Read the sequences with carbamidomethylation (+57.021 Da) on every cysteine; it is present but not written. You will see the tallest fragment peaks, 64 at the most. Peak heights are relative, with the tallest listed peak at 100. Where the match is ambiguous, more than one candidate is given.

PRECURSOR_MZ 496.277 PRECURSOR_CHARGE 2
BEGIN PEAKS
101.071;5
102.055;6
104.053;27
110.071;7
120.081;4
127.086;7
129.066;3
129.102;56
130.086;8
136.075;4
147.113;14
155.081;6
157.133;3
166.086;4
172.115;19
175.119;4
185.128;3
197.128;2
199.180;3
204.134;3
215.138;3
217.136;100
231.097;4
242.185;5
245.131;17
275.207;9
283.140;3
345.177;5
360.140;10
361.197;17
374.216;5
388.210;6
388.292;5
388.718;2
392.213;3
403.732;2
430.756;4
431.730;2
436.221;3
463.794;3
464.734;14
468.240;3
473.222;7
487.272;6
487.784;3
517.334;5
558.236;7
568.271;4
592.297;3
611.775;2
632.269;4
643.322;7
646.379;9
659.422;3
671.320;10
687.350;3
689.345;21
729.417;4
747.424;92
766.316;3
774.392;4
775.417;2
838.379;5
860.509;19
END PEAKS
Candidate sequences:
1. MITEELKK [99%]
Molecular formula: C43H78N10O14S
Explained intensity: 66%
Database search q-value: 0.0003
Observed mass: 990.539 Da
Order taken from the database: none
Identified fragments:
147.113	y1
275.207	y2
388.292	y3
517.334	y4
646.379	y5
747.424	y6
374.216	y6++
860.509	y7
430.756	y7++
245.131	b2
129.102	y1-H2O
130.086	y1-NH3
729.417	y6-H2O
217.136	a2
487.272	precursor-H2O++
197.128	internal IT-H2O
215.138	internal IT
231.097	internal TE
242.185	internal LK
360.140	internal TEE
473.222	internal ITEE
102.055	imm E
104.053	imm M

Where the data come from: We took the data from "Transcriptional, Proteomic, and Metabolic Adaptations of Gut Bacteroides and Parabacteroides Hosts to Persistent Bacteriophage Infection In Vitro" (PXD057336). The enzyme used for digestion was trypsin. Data were collected with HCD fragmentation on Orbitrap Exploris 480.